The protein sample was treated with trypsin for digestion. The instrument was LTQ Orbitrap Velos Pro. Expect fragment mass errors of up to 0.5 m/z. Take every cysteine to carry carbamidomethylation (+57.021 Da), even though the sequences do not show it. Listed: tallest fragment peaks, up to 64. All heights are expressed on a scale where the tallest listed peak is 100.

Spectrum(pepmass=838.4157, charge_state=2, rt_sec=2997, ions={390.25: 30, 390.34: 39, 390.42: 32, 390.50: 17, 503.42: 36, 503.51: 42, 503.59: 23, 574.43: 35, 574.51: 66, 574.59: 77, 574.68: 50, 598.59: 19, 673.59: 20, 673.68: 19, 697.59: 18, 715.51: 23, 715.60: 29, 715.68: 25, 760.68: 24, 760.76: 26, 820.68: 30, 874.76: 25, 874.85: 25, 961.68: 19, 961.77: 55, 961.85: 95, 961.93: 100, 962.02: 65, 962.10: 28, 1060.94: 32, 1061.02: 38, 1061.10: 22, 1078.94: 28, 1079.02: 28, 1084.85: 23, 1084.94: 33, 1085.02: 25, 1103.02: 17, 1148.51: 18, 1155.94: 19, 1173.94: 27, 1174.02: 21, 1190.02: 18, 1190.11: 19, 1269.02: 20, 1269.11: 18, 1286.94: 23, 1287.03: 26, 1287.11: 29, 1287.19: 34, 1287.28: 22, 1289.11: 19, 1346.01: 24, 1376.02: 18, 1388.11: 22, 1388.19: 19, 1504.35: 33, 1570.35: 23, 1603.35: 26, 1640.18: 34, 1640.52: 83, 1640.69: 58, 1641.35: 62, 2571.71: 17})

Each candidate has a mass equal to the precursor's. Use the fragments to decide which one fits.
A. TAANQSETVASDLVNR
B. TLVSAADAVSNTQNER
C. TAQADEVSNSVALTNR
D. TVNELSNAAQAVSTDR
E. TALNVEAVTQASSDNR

Selected: C, TAQADEVSNSVALTNR. Matched ions (b and y): 3 for A, 0 for B, 14 for C, 0 for D and 1 for E.

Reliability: 99%
Labelled peaks: y3 = 390.34 | y4 = 503.51 | y5 = 574.59 | y6 = 673.59 | y7 = 760.76 | y8 = 874.76 | y9 = 961.93 | y10 = 1061.02 | y11 = 1190.11 | y13 = 1376.02 | b7 = 715.60 | b12 = 1173.94 | b13 = 1286.94 | b14 = 1388.11 | b6-18 = 598.59 | b7-18 = 697.59 | b11-18 = 1084.85 | b12-18 = 1155.94 | b13-18 = 1269.02